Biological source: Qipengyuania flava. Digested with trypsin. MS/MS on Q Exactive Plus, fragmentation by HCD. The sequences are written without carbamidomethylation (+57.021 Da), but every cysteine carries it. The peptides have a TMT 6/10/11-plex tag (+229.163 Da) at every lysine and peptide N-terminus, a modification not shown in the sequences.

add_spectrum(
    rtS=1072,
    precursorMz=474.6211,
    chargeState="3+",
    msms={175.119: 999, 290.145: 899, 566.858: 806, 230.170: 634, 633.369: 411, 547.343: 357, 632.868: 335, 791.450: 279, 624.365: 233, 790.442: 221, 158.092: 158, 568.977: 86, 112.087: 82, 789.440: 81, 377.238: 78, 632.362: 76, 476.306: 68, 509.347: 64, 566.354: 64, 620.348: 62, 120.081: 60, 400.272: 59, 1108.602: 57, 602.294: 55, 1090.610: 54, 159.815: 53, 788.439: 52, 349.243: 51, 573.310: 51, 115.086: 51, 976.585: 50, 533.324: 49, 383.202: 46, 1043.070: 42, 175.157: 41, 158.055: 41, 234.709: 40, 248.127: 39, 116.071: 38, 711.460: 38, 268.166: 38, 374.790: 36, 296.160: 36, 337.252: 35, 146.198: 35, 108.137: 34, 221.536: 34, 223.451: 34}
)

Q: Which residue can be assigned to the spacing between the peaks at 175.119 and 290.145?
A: With a residue mass of 115.027, aspartate (D) matches the gap of 115.026.

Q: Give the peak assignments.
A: 175.119: y1; 290.145: y2; 566.858: b6²⁺; 230.170: tag ion; 547.343: b3; 158.092: y1-NH3; 112.087: immonium R-NH3; 377.238: b1; 476.306: b2; 509.347: b5²⁺; 120.081: immonium F; 349.243: a1

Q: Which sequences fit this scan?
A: FVALKDDR [0.99]

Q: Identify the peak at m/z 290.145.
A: Identity of m/z 290.145: y2 - the last 2 residues (DR), charge 1+.